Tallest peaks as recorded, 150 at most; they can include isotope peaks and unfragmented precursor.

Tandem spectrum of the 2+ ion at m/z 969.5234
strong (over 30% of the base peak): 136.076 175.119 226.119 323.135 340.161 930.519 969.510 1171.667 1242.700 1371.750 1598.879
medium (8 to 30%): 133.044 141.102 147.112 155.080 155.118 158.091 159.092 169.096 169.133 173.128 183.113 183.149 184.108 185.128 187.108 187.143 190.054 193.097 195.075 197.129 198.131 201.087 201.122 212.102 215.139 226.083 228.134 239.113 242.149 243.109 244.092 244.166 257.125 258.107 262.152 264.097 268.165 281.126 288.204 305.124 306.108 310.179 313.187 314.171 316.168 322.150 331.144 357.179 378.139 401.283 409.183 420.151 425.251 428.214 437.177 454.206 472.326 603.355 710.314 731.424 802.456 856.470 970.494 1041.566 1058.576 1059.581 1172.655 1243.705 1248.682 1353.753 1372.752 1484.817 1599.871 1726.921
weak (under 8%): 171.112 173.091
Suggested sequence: NPQNIEALQQAGAMALLR (prob. 0.99)
Error: +8.8 ppm
Share of listed intensity explained: 66%
Backbone bonds with an ion: 15 of 17
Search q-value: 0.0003
Peak assignments:
parent(2+) 969.510
b3 340.161
y1 175.119
y13 1371.750
y12 1242.700
y11 1171.667
int. PQ 226.119
y15 1598.879
b3-NH3 323.135
y9 930.519
y14 1484.817
y15 isotope 1599.871
y7 731.424
y13 isotope 1372.752
y10 1058.576
y8 802.456
y12 isotope 1243.705
b4 454.206
b3-H2O 322.150
b2-NH3 195.075
int. QN 243.109
y1-NH3 158.091
b4-NH3 437.177
y16 1726.921
int. ALQ 313.187
a2 184.108
y13-H2O 1353.753
int. NI 228.134
y10-NH3 1041.566
int. NIEA 428.214
b2 212.102
y3 401.283
int. AL 185.128
int. NIE 357.179
int. AGAM 331.144
y5 603.355
int. LQ 242.149
y2 288.204
y10 isotope 1059.581
int. QQ 257.125
int. MAL 316.168
int. IEA 314.171
y4 472.326
int. EA 201.087
int. EA-CO 173.091

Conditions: The origin of the sample is Chlamydomonas reinhardtii. Sample details: strain: M32; genotype: wild type; material: isolated cilia. Proteins were cut into peptides with trypsin. The instrument was Q Exactive HF, and the fragmentation method was HCD.